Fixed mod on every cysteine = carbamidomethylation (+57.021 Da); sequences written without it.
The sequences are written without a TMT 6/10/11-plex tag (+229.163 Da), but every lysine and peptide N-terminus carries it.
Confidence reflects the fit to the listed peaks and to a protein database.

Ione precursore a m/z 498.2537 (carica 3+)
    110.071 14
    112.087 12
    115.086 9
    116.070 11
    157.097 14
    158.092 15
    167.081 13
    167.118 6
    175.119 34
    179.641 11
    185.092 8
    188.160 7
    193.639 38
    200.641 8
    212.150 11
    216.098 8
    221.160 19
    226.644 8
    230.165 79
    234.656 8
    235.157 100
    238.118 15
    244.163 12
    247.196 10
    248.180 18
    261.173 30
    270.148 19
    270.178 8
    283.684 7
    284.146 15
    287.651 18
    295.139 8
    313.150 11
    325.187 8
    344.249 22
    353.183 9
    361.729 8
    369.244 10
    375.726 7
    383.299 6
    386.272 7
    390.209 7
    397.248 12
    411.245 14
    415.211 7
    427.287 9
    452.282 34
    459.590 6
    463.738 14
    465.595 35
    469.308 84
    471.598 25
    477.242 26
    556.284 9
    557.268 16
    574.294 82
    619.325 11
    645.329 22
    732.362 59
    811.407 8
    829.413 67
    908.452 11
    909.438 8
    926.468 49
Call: RT[Phospho]PPSAPSQSR
How sure: 0.99
Lower-ranked matches: none close
Elemental formula: C56[13C]4H103N19[15N]O22P | Calculated monoisotopic mass: 1491.7398 Da | Intensity explained: 65% | Backbone bonds with an ion: 9 of 10 | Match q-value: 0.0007 | From protein: Serine/arginine repetitive matrix protein 2 (SRRM2, Q9UQ35) | Location: 2408-2418 | Specificity: one end was not made by the enzyme | Stretches of unproven order: Q9-S10
Annotation: b2-H3PO4++ at 235.16, b2-H3PO4 at 469.31, y5 at 574.29, y8 at 829.41, y7 at 732.36, y9 at 926.47, b1++ at 193.64, precursor-H3PO4+++ at 465.60, y1 at 175.12, y4 at 477.24, y6 at 645.33, y5++ at 287.65, y5-NH3 at 557.27, y1-NH3 at 158.09, b2++ at 284.15, internal-PS-CO at 157.10, y9++ at 463.74, b6-H3PO4++ at 411.25, internal-PS-H2O at 167.08, imm R-NH3 at 112.09, internal-PSQ at 313.15, y9-H2O at 908.45, y5-H2O at 556.28, internal-PPSA at 353.18, internal-SQ at 216.10, y9-NH3 at 909.44, internal-PSQ-H2O at 295.14, y8-H2O at 811.41, internal-PS at 185.09, b5-H3PO4++ at 375.73, b3-H3PO4++ at 283.68, b1 at 386.27, y8++ at 415.21, y3 at 390.21

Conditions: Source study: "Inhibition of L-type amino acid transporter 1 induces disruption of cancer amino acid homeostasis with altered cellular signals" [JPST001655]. The sample originates from Homo sapiens. Sample details: material: biliary tract cancer cells; strain: KKU-055; time: 30 min; extract: Fe(III)-IMAC phosphopeptide enrichment. The digest was prepared with trypsin. The mass spectrometer used for acquisition was Q Exactive.